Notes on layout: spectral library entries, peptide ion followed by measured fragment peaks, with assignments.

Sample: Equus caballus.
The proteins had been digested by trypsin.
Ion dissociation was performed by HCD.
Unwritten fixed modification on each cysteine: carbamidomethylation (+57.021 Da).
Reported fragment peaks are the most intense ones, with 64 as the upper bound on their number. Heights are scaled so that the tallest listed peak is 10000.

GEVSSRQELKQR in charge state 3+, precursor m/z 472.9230
566.315 = 10000 [y9^2+] / 615.849 = 8525 [y10^2+] / 727.381 = 6602 / 726.378 = 4744 / 159.076 = 4568 [a2] / 147.113 = 4556
597.336 = 4282 / 187.072 = 3730 [b2] / 141.066 = 3706 / 218.150 = 3625 / 175.119 = 3503 [y1] / 699.385 = 3247
698.384 = 3066 / 557.803 = 2649 / 371.240 = 2161 / 770.426 = 2089 / 607.338 = 2025 [y10-NH3^2+] / 798.417 = 1836
331.173 = 1659 [internal SSR] / 544.357 = 1538 [y4] / 569.342 = 1520 / 303.177 = 1421 [y2] / 522.800 = 1326 [y8^2+] / 431.274 = 1295 [y3]
769.425 = 1184 / 675.341 = 1154 / 157.061 = 1047 [internal SS-H2O] / 201.124 = 1027 / 801.457 = 1024 [y6] / 183.113 = 991
329.182 = 983 / 606.845 = 935 [y10-H2O^2+] / 345.225 = 919 / 225.171 = 918 / 797.416 = 873 / 430.249 = 832
157.108 = 818 [y1-H2O] / 682.357 = 809 / 445.253 = 789 / 928.506 = 787 / 687.340 = 739 / 356.145 = 721
816.431 = 705 / 200.139 = 704 / 709.354 = 698 / 588.276 = 695 / 175.071 = 677 [internal SS] / 829.450 = 660
227.103 = 643 / 815.436 = 596 / 658.315 = 587 / 573.289 = 573 / 673.393 = 573 [y5] / 286.149 = 563 [y2-NH3]
557.310 = 562 [y9-H2O^2+] / 514.284 = 544 [y8-NH3^2+] / 314.145 = 532 / 681.360 = 526 / 784.431 = 524 [y6-NH3] / 671.356 = 519
258.145 = 518 [a3] / 549.292 = 513 / 580.309 = 497 / 659.338 = 496
Assignment confidence: 0.99

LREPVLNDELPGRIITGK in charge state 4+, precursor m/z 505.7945
841.526 = 10000 [y8] / 595.356 = 9175 [b5] / 567.362 = 6001 [a5] / 421.267 = 5840 [y8^2+] / 496.288 = 3142 [b4] / 359.120 = 2625 [internal NDE]
399.236 = 2542 [b3] / 230.077 = 2421 [internal ND] / 713.429 = 2021 / 708.440 = 1720 [b6] / 284.185 = 1677 / 245.077 = 1641 [internal DE]
305.183 = 1626 [y3] / 204.134 = 1575 [y2] / 478.298 = 1525 / 253.166 = 1478 [b2-NH3] / 248.648 = 1423 [b4^2+] / 477.809 = 1366 [y9^2+]
147.113 = 1292 [y1] / 680.447 = 1070 [a6] / 954.606 = 1057 [y9] / 656.865 = 1002 [y12^2+] / 270.193 = 953 [b2] / 744.475 = 859 [y7]
599.848 = 842 [y11^2+] / 215.139 = 793 [internal IT] / 169.134 = 764 [internal PV-CO] / 383.204 = 750 [internal REP] / 823.519 = 728 [y8-H2O] / 562.777 = 723
342.093 = 657 / 175.119 = 656 / 217.082 = 641 [internal DE-CO] / 427.181 = 609 / 159.092 = 609 / 371.239 = 596 [a3]
533.326 = 581 [y10-H2O^2+] / 537.353 = 581 [internal PGRII] / 542.330 = 560 [y10^2+] / 542.824 = 536 / 186.123 = 534 [y2-H2O] / 648.357 = 533 [y12-NH3^2+]
343.162 = 528 [internal LND] / 695.425 = 526 / 228.135 = 526 [internal LN] / 642.876 = 495 / 197.129 = 487 [internal PV] / 213.051 = 482
625.312 = 475 / 311.183 = 460 [internal PGR] / 455.178 = 451 / 499.285 = 450 / 620.387 = 441 / 1083.651 = 428 [y10]
638.398 = 425 [internal PGRIIT] / 173.129 = 421 / 340.726 = 420 / 937.521 = 420 / 234.651 = 402 / 183.113 = 389
412.756 = 386 [y8-NH3^2+] / 202.082 = 365 [internal ND-CO] / 1066.564 = 364 / 358.160 = 331 [internal DEL]
Assignment confidence: 0.99

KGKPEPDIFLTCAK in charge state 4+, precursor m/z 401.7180
479.229 = 10000 [y4] / 513.260 = 7500 / 361.692 = 6533 / 213.087 = 5527 / 376.700 = 5220 [b7^2+] / 592.313 = 4702 [y5]
147.113 = 4497 [y1] / 218.150 = 4343 [y2] / 752.396 = 4241 [b7] / 378.180 = 4041 [y3] / 157.133 = 3416 / 368.188 = 3374 [b7-NH3^2+]
419.246 = 2959 / 411.228 = 2761 / 457.289 = 2561 / 227.102 = 2512 / 865.479 = 2246 [b8] / 171.113 = 2230
819.383 = 2185 / 324.145 = 2072 / 262.086 = 1982 / 199.108 = 1959 / 433.243 = 1882 [b8^2+] / 590.249 = 1873
511.274 = 1855 / 574.300 = 1758 [y5-H2O] / 201.124 = 1710 [y2-NH3] / 296.147 = 1584 / 159.092 = 1555 / 242.113 = 1501
540.319 = 1498 [b5] / 899.462 = 1498 / 197.104 = 1495 / 171.076 = 1482 / 327.213 = 1473 / 718.335 = 1436
444.239 = 1427 / 866.471 = 1313 / 284.173 = 1284 / 439.183 = 1270 [internal PEPD] / 587.298 = 1255 / 156.077 = 1243
239.150 = 1232 / 185.092 = 1226 / 204.080 = 1209 / 326.172 = 1208 [internal PDI] / 184.624 = 1206 / 266.163 = 1176
416.243 = 1148 / 314.218 = 1128 [b3] / 562.257 = 1107 / 418.244 = 1072 / 410.734 = 1061 / 230.114 = 1034
214.131 = 1032 / 661.331 = 995 / 357.160 = 978 / 456.258 = 957 / 175.119 = 946 / 624.303 = 937
208.626 = 936 / 458.724 = 934 / 489.212 = 922 / 181.097 = 912
Assignment confidence: 0.99

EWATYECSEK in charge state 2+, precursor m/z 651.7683
270.124 = 10000 / 298.119 = 9790 [b2-H2O] / 815.325 = 9355 [y6] / 523.217 = 7295 [y4] / 288.134 = 7222 [a2] / 157.061 = 7046
987.410 = 6782 [y8] / 916.369 = 6343 [y7] / 363.187 = 4036 [y3] / 280.108 = 3479 / 237.123 = 2886 [internal TY-CO] / 187.087 = 2859
173.092 = 2834 [internal AT] / 147.113 = 2686 [y1] / 452.194 = 2573 / 359.102 = 2335 [internal ECS-H2O] / 634.249 = 2322 [y5-H2O] / 905.457 = 2123
316.129 = 2041 [b2] / 159.092 = 2023 [immonium W] / 258.146 = 1953 [y2-H2O] / 293.113 = 1895 [internal YE] / 145.097 = 1779 [internal AT-CO] / 185.092 = 1649
265.119 = 1604 [internal TY] / 276.155 = 1588 [y2] / 175.119 = 1558 / 470.205 = 1547 [b4-H2O] / 341.161 = 1545 / 377.112 = 1420 [internal ECS]
1047.576 = 818 / 155.081 = 806 [internal AT-H2O] / 240.134 = 792 / 153.066 = 782 / 225.102 = 760 / 157.097 = 745
833.443 = 735 / 969.387 = 732 / 290.081 = 724 [internal EC] / 359.026 = 717 / 318.145 = 714 / 369.157 = 711 [b3-H2O]
152.056 = 679 / 199.071 = 675 [internal SE-H2O] / 169.097 = 656 / 587.255 = 647 / 742.393 = 608 / 217.083 = 602 [internal SE]
247.109 = 589 [internal TY-H2O] / 141.102 = 585 / 926.346 = 564 / 777.294 = 561 / 224.103 = 560 / 946.529 = 540
877.467 = 526 / 201.124 = 520 / 171.113 = 518 / 147.076 = 510 / 170.060 = 485 / 248.069 = 475 [internal CS]
904.428 = 469 / 505.206 = 466 [y4-H2O] / 454.747 = 465 / 212.104 = 461
Assignment confidence: 0.99